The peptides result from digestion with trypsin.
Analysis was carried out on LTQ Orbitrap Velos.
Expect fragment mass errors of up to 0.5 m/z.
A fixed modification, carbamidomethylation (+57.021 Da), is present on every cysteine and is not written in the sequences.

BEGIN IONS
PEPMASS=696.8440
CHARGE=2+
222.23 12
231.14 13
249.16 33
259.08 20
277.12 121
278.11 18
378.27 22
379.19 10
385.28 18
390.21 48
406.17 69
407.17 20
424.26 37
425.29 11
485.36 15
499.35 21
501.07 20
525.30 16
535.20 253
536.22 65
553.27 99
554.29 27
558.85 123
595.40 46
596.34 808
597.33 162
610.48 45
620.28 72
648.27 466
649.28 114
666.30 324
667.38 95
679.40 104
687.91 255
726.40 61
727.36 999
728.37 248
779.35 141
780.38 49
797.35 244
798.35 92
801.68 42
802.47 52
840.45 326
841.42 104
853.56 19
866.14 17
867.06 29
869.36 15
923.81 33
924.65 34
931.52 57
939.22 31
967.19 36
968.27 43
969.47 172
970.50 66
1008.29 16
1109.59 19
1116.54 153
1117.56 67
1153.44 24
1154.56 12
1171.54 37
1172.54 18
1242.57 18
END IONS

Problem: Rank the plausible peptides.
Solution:
- EFFEIMPNYAK[+4.0251] (confidence 0.99)

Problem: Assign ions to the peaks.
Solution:
- a2, 249.16
- b2-H2O, 259.08
- b2, 277.12
- b3-H2O, 406.17
- b3, 424.26
- b3 M+1, 425.29
- y4, 499.35
- b4-H2O, 535.20
- b4, 553.27
- b4 M+1, 554.29
- y9^2+, 558.85
- y5, 596.34
- y5 M+1, 597.33
- b5-H2O, 648.27
- b5-H2O M+1, 649.28
- b5, 666.30
- b5 M+1, 667.38
- precursor-H2O^2+, 687.91
- y6, 727.36
- y6 M+1, 728.37
- b6-H2O, 779.35
- b6-H2O M+1, 780.38
- b6, 797.35
- b6 M+1, 798.35
- y7, 840.45
- y7 M+1, 841.42
- y8, 969.47
- y8 M+1, 970.50
- y9, 1116.54
- y9 M+1, 1117.56
- b9-H2O, 1153.44
- b9, 1171.54
- b9 M+1, 1172.54
- b10, 1242.57

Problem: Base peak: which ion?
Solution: The ion y6 gives the peak at m/z 727.36; it corresponds to the last 6 residues (MPNYAK), charge 1+.

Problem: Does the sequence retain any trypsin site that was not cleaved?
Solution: There are none.

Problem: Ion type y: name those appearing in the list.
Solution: y4, y5, y6, y7, y8 and y9.

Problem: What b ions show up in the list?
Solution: b2, b3, b4, b5, b6, b9 and b10.